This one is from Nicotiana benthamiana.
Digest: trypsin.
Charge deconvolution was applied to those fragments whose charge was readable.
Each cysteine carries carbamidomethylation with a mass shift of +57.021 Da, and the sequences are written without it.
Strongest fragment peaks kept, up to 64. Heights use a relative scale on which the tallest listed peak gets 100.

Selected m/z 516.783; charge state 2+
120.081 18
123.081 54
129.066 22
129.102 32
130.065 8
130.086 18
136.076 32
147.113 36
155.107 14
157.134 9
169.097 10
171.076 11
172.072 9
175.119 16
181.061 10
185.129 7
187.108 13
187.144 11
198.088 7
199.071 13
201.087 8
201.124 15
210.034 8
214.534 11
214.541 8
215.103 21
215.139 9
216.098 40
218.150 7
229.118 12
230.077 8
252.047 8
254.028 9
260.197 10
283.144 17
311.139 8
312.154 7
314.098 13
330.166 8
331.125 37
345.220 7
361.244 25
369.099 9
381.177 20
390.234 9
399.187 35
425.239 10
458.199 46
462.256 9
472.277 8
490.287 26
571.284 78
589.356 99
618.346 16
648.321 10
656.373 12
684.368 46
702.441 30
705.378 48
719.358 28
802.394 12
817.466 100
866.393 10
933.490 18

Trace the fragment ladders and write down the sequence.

Precursor m/z 516.783, charge 2+, neutral mass 1031.551 Da.

y series, read from the C-terminus, beginning at water plus a proton (19.018):
y1 147.113: +128.095 = K
y2 260.197: +113.084 = L/I
y3 361.244: +101.047 = T
y4 490.287: +129.043 = E
y5 589.356: +99.069 = V
y6 702.441: +113.085 = L/I
y7 817.466: +115.025 = D
Beyond the last y ion, up to the whole peptide (MH+): 215.09 = a gap that fits N + T, or Q + S (order open)

b series, read from the N-terminus, beginning at a proton (1.007):
b2 216.098: +215.091 = a gap that fits N + T, or Q + S (order open)
b3 331.125: +115.027 = D

Putting the steps together: <215.091>DLVETLK. This is not a full sequence. Leu and Ile weigh the same, so both are written L.

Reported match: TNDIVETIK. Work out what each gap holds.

The gap of 215.091 is TN, calculated 215.091.
Total: 1031.550 Da calculated, 1031.551 Da from the precursor.

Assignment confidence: confident, 99%
Ion assignments: y1-H2O at 129.102; y1-NH3 at 130.086; y1 at 147.113; b2-H2O at 198.088; b2-NH3 at 199.071; b2 at 216.098; y2 at 260.197; VET-H2O internal at 312.154; b3-NH3 at 314.098; VET internal at 330.166; b3 at 331.125; y3 at 361.244; y4-H2O at 472.277; y4 at 490.287; y5 at 589.356; y6 at 702.441; y7 at 817.466